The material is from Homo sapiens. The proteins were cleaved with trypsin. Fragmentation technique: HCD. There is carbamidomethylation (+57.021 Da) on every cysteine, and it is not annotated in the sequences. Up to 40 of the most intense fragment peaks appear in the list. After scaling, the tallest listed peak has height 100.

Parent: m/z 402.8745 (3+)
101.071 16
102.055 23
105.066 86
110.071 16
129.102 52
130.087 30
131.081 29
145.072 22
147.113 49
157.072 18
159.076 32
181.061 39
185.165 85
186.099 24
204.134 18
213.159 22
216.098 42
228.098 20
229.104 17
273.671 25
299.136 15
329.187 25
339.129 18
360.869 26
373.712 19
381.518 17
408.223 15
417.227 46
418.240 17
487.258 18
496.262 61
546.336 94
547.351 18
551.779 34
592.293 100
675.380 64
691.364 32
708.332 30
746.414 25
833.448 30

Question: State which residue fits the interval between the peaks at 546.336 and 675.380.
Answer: Between the peaks lies a gap of 129.044, matching glutamate (E), for which the residue mass is 129.043.

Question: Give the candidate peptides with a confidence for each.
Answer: SQGTSAEGSVRK (prob. 0.99)

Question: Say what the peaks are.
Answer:
imm(Q) 101.071
imm(E) 102.055
y1-H2O 129.102
y1-NH3 130.087
internal GT-CO 131.081
y1 147.113
internal GT 159.076
b2 216.098
y5^2 273.671
y6-H2O^2 329.187
y7^2 373.712
y8-H2O^2 408.223
y8^2 417.227
y10-H2O^2 487.258
y10^2 496.262
y5 546.336
y11-NH3^2 551.779
y6 675.380
y7 746.414
y8 833.448

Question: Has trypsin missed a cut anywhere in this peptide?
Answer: 1 missed: after R11.

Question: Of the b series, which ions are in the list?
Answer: b2.

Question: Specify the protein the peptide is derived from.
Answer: Golgin subfamily A member 3 (GOLGA3, Q08378), residues 107 to 118.

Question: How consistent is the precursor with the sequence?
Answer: The theoretical m/z is 402.8740, which gives an error of +1.4 ppm.